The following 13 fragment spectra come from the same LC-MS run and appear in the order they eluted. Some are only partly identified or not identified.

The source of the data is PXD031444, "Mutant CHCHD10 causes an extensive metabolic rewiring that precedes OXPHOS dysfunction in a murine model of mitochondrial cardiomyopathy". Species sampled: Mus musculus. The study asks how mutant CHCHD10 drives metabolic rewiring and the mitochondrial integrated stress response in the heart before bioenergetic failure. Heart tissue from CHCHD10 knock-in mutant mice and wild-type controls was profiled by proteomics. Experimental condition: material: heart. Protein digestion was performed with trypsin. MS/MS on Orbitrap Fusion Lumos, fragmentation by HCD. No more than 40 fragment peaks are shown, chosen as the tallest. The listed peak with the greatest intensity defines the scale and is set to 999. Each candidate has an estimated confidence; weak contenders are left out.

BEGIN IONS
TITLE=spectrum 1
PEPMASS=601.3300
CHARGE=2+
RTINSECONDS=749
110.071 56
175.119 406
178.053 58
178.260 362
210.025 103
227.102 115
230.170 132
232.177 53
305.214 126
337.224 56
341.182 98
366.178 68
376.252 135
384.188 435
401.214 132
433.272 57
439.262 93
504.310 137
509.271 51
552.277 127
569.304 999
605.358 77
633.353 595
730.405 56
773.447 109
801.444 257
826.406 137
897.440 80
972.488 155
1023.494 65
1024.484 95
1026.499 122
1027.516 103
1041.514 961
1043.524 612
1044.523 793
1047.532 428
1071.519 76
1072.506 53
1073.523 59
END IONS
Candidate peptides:
1) (+304.21)-AGAEPAPER (firm)
Modified residues: a TMTpro tag on the N-terminus
Explained intensity: 45%
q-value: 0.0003
Identified fragments: 175.119 y1, 401.214 y3, 569.304 y5, 826.406 y8, 376.252 b1, 433.272 b2, 504.310 b3, 633.353 b4, 730.405 b5, 801.444 b6, 384.188 y3-17, 552.277 y5-17, 605.358 a4, 773.447 a6, 227.102 internal-EP, 305.214 intact tag

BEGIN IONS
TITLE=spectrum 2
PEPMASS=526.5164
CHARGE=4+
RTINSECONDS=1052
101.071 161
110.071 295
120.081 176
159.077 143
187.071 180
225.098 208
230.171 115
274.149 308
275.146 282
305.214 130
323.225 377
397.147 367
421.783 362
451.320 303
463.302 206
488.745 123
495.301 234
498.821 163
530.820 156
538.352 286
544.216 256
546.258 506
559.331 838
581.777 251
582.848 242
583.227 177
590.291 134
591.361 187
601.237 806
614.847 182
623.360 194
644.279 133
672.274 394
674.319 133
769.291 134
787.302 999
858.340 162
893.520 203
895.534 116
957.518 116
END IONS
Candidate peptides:
1) (+304.21)-HSGDFGADAQGAM(+15.99)SK(+304.21) (good)
Modified residues: a TMTpro tag on the N-terminus, oxidation on M13 and a TMTpro tag on K15
Explained intensity: 22%
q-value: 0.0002
Source protein: Myoglobin (Mb, P04247)
Identified fragments: 451.320 y1, 538.352 y2, 488.745 b7^2, 546.258 b8^2, 581.777 b9^2, 674.319 b11^2, 101.071 immonium Q, 110.071 immonium H, 120.081 immonium F, 305.214 intact tag

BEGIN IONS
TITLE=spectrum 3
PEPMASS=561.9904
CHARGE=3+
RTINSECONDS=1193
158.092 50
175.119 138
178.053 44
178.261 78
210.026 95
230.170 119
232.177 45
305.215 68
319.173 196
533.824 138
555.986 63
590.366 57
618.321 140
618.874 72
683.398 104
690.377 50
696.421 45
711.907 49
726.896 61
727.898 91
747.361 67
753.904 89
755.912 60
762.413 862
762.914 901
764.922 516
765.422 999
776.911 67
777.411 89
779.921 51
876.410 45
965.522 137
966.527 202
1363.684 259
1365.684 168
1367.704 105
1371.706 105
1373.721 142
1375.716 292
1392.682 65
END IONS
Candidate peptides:
1) (+304.21)-AK(+304.21)EELGEGSR (firm)
Modified residues: a TMTpro tag on the N-terminus and a TMTpro tag on K2
Explained intensity: 17%
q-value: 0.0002
Source protein: Trimeric intracellular cation channel type A (Tmem38a, Q3TMP8)
Identified fragments: 175.119 y1, 319.173 y3, 618.321 y6, 747.361 y7, 876.410 y8, 533.824 b4^2, 590.366 b5^2, 618.874 b6^2, 683.398 b7^2, 711.907 b8^2, 158.092 y1-17, 555.986 prec-18^3, 305.215 intact tag

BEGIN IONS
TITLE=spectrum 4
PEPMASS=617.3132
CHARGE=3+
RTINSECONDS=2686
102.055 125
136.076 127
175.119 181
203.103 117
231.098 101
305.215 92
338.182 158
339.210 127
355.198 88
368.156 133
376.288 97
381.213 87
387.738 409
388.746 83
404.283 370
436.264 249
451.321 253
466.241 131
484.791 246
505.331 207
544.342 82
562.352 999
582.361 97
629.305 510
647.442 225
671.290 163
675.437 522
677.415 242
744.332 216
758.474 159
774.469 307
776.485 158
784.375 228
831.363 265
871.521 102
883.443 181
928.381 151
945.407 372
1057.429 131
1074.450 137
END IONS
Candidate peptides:
1) (+304.21)-VTGLTENSDYQYR (firm)
Modified residues: a TMTpro tag on the N-terminus
Explained intensity: 65%
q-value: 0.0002
Source protein: Titin (Ttn, A2ASS6)
Identified fragments: 175.119 y1, 338.182 y2, 466.241 y3, 629.305 y4, 744.332 y5, 831.363 y6, 945.407 y7, 1074.450 y8, 404.283 b1, 505.331 b2, 562.352 b3, 675.437 b4, 776.485 b5, 928.381 y7-17, 1057.429 y8-17, 544.342 b3-18, 758.474 b5-18, 376.288 a1, 647.442 a4, 203.103 internal-TE-28, 231.098 internal-TE, 102.055 immonium E, 136.076 immonium Y, 305.215 intact tag

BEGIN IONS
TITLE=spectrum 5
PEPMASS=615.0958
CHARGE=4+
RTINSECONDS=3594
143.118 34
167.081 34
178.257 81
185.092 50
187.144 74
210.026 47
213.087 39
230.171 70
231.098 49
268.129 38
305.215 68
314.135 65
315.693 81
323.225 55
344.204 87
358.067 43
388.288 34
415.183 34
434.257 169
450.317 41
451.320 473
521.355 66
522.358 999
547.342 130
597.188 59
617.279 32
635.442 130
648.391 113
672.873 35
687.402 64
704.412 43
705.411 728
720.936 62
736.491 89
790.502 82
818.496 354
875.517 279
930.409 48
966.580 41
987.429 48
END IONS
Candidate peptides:
1) (+304.21)-EITGIGPSTTTETETIAK(+304.21) (firm)
Modified residues: a TMTpro tag on the N-terminus and a TMTpro tag on K18
Explained intensity: 77%
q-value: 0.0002
Source protein: Vacuolar protein sorting-associated protein 26A (Vps26a, P40336)
Identified fragments: 451.320 y1, 522.358 y2, 635.442 y3, 736.491 y4, 966.580 y6, 434.257 b1, 547.342 b2, 648.391 b3, 705.411 b4, 818.496 b5, 875.517 b6, 687.402 b4-18, 790.502 a5, 167.081 internal-PS-18, 185.092 internal-PS, 213.087 internal-TE-18, 231.098 internal-TE, 617.279 internal-PSTTTE, 305.215 intact tag

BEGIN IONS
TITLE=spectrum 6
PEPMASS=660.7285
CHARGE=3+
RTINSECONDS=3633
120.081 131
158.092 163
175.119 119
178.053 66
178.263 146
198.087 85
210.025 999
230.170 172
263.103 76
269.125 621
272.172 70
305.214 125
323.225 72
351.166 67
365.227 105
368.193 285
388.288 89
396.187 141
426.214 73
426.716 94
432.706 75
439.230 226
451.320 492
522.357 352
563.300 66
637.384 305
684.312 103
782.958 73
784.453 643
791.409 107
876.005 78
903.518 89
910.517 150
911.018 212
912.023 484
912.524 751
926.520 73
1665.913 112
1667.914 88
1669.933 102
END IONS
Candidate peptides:
1) (+304.21)-EEVEVLK(+304.21)EQIR (good)
Modified residues: a TMTpro tag on the N-terminus and a TMTpro tag on K7
Explained intensity: 8%
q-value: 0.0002
Identified fragments: 175.119 y1, 563.300 b2, 791.409 b4, 782.958 b8^2, 158.092 y1-17, 305.214 intact tag

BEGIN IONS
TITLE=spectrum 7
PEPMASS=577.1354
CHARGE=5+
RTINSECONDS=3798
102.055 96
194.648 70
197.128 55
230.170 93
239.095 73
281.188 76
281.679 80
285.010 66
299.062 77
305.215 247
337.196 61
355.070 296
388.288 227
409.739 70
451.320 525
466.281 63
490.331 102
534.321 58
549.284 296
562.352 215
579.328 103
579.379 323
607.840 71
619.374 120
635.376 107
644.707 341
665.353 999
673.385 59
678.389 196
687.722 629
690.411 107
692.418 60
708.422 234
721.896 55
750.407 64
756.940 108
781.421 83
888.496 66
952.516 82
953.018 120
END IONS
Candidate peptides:
1) (+304.21)-EDLRLPEGDLGK(+304.21)EIEQK(+304.21) (firm)
Modified residues: a TMTpro tag on the N-terminus, a TMTpro tag on K12 and a TMTpro tag on K17
Explained intensity: 70%
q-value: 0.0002
Source protein: Eukaryotic translation initiation factor 5A-1 (Eif5a, P63242)
Identified fragments: 451.320 y1, 579.379 y2, 708.422 y3, 549.284 b2, 409.739 b4^2, 466.281 b5^2, 579.328 b7^2, 607.840 b8^2, 665.353 b9^2, 721.896 b10^2, 750.407 b11^2, 644.707 b12^3, 687.722 b13^3, 562.352 y2-17, 281.679 y2-17^2, 690.411 y3-18, 490.331 internal-GK(+304.21), 619.374 internal-GK(+304.21)E, 102.055 immonium E, 305.215 intact tag

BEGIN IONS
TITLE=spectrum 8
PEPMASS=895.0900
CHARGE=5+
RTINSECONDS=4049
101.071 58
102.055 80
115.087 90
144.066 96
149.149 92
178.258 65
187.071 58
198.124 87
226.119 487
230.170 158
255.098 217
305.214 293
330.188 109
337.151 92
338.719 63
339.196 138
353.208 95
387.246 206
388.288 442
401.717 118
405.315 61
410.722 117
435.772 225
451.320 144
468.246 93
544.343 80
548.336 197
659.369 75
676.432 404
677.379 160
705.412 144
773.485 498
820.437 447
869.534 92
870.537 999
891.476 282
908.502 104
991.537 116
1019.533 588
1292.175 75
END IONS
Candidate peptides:
1) (+42.01)-TEK(+304.21)DAQPQLEEADDDLDSK(+304.21)LNYK(+304.21)PPPQK(+304.21) (good)
Modified residues: acetylation on the N-terminus, a TMTpro tag on K3, a TMTpro tag on K19, a TMTpro tag on K23 and a TMTpro tag on K28
Explained intensity: 80%
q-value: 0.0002
Source protein: Rho GDP-dissociation inhibitor 2 (Arhgdib, Q61599)
Identified fragments: 451.320 y1, 676.432 y3, 338.719 y3^2, 773.485 y4, 387.246 y4^2, 870.537 y5, 435.772 y5^2, 144.066 b1, 705.412 b3, 353.208 b3^2, 820.437 b4, 410.722 b4^2, 891.476 b5, 1019.533 b6, 255.098 b2-18, 401.717 b4-18^2, 991.537 a6, 187.071 internal-DA, 198.124 internal-QP-28, 226.119 internal-QP, 468.246 internal-PQLE, 548.336 internal-K(+304.21)D, 659.369 internal-EK(+304.21)D-18, 677.379 internal-EK(+304.21)D, 101.071 immonium Q, 102.055 immonium E, 305.214 intact tag

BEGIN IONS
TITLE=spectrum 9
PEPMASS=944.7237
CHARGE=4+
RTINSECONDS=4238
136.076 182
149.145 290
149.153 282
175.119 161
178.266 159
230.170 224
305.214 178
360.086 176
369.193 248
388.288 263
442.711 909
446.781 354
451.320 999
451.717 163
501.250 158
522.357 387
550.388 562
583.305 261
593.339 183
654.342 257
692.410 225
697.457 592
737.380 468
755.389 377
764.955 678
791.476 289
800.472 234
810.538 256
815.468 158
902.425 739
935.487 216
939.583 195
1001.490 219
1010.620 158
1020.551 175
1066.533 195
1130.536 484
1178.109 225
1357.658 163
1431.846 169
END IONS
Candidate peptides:
1) (+304.21)-YDATM(+15.99)VEINPM(+15.99)VEDSDGK(+304.21)VLC(+57.02)MDAK(+304.21) (tentative)
2) (+304.21)-YDATM(+15.99)VEINPMVEDSDGK(+304.21)VLC(+57.02)M(+15.99)DAK(+304.21) (speculative)
The doubt is over which residue is modified.
Source protein: Succinate--CoA ligase [ADP-forming] subunit beta, mitochondrial (Sucla2, Q9Z2I9)
Identified fragments (first sequence): 451.320 y1, 522.357 y2, 815.468 y9^2, 583.305 b2, 654.342 b3, 755.389 b4, 902.425 b5, 1001.490 b6, 1130.536 b7, 1357.658 b9, 737.380 b4-18, 1066.533 b7-64, 136.076 immonium Y, 305.214 intact tag

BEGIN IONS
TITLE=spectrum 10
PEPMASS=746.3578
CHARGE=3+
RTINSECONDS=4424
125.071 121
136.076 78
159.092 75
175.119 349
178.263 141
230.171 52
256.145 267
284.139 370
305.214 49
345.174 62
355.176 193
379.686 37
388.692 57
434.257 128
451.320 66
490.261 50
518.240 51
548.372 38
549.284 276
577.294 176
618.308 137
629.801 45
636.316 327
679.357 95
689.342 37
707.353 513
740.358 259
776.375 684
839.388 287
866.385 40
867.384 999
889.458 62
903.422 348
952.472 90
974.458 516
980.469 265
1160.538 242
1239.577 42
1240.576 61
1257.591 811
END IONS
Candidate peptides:
1) (+304.21)-EDSAC(+57.02)IPWAYYSTVDR (firm)
Modified residues: a TMTpro tag on the N-terminus and carbamidomethylation on C5
Explained intensity: 83%
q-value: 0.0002
Source protein: Ceruloplasmin (Cp, Q61147)
Identified fragments: 175.119 y1, 490.261 y4, 577.294 y5, 740.358 y6, 903.422 y7, 974.458 y8, 1160.538 y9, 1257.591 y10, 434.257 b1, 549.284 b2, 636.316 b3, 707.353 b4, 867.384 b5, 980.469 b6, 1239.577 y10-18, 618.308 b3-18, 689.342 b4-18, 679.357 a4, 839.388 a5, 952.472 a6, 256.145 internal-PW-28, 284.139 internal-PW, 355.176 internal-PWA, 518.240 internal-PWAY, 136.076 immonium Y, 159.092 immonium W, 305.214 intact tag, 1240.576 y10-18 M+1

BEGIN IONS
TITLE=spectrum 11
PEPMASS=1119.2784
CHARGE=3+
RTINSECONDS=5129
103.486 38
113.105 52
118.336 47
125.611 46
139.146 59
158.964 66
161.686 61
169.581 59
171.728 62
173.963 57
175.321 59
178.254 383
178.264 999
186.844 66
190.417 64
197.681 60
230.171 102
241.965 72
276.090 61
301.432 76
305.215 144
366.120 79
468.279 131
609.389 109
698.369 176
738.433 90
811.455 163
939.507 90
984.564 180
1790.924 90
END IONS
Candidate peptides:
1) (+304.21)-YTELQNLGETDEEK(+304.21)LFVETGK(+304.21) (good)
Modified residues: a TMTpro tag on the N-terminus, a TMTpro tag on K14 and a TMTpro tag on K21
Explained intensity: 29%
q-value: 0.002
Source protein: Small ribosomal subunit protein mS23 (Mrps23, Q8VE22)
Identified fragments: 609.389 y3, 738.433 y4, 984.564 y6, 468.279 b1, 698.369 b3, 811.455 b4, 939.507 b5, 305.215 intact tag

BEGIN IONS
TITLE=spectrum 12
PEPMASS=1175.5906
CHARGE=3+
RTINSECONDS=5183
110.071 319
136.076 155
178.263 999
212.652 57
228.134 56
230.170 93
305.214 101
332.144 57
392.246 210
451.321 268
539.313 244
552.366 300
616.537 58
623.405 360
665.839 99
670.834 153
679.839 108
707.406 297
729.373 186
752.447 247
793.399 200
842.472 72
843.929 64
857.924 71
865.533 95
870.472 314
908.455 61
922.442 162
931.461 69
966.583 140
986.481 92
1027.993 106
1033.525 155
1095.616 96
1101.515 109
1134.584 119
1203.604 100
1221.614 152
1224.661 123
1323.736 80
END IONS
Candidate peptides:
1) (+304.21)-SFPAYYTSHVQEEQTEVEETIEATK(+304.21) (firm)
Modified residues: a TMTpro tag on the N-terminus and a TMTpro tag on K25
Explained intensity: 77%
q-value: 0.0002
Source protein: Neurofilament light polypeptide (Nefl, P08551)
Identified fragments: 451.321 y1, 552.366 y2, 623.405 y3, 752.447 y4, 865.533 y5, 966.583 y6, 1095.616 y7, 1224.661 y8, 1323.736 y9, 392.246 b1, 539.313 b2, 707.406 b4, 870.472 b5, 1033.525 b6, 1134.584 b7, 1221.614 b8, 679.839 b9^2, 729.373 b10^2, 793.399 b11^2, 857.924 b12^2, 922.442 b13^2, 986.481 b14^2, 1101.515 b16^2, 1203.604 b8-18, 670.834 b9-18^2, 1027.993 b15-18^2, 842.472 a5, 228.134 internal-VQ, 110.071 immonium H, 136.076 immonium Y, 305.214 intact tag

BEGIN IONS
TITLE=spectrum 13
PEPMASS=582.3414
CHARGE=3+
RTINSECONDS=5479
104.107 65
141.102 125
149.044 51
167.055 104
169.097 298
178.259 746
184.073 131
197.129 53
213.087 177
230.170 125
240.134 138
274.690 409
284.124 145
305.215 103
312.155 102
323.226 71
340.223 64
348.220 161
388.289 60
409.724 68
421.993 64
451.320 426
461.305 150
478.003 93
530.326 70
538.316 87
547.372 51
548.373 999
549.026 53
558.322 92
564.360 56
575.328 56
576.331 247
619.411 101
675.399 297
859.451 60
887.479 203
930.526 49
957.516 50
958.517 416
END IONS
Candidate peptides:
1) (+42.01)-PDPSK(+304.21)SAPAPK(+304.21) (good)
Modified residues: acetylation on the N-terminus, a TMTpro tag on K5 and a TMTpro tag on K11
Explained intensity: 39%
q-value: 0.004
Source protein: Histone H2B type 3-B (H2bc26, Q8CGP0)
Identified fragments: 451.320 y1, 548.373 y2, 274.690 y2^2, 619.411 y3, 958.517 b6, 930.526 a6, 240.134 internal-APA, 305.215 intact tag